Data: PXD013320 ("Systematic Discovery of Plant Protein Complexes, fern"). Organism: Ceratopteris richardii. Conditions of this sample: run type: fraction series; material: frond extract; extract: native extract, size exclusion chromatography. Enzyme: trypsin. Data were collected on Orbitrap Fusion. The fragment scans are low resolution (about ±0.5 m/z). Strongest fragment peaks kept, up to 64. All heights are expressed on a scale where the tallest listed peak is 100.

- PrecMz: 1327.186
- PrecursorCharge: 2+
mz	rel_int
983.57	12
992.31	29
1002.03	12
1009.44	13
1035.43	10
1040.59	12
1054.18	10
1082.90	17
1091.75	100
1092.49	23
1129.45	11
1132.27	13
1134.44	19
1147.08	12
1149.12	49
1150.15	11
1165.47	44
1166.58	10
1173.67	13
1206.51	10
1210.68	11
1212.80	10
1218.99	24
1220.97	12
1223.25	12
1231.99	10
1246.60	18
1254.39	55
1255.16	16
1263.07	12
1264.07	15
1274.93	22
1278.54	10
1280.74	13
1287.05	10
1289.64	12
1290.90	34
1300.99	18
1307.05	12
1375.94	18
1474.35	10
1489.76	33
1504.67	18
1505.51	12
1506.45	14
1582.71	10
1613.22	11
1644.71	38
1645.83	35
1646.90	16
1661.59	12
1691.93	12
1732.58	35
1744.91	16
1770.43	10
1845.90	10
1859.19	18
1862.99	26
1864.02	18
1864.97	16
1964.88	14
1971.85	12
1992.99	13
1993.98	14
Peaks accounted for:
992.31 → b10-NH3
1009.44 → b10
1091.75 → y19²⁺
1149.12 → y20²⁺
1165.47 → b11
1166.58 → b11 isotope
1278.54 → y11
1504.67 → b14
1505.51 → b14 isotope
1644.71 → y14
1645.83 → y14 isotope
1845.90 → b17
1971.85 → y17
1992.99 → b18
1993.98 → b18 isotope
Rank 1: GSIVDPLNNVRPIELNNFLSQDAQ (99%)
Mods: none | Elemental formula: C115H185N33O39 | Cleavages seen: 9 of 23 | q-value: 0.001 | Residues the ladder does not order: G1-V4, P6-L7, N8-V10, P12-I13, L15-N17, L19-Q24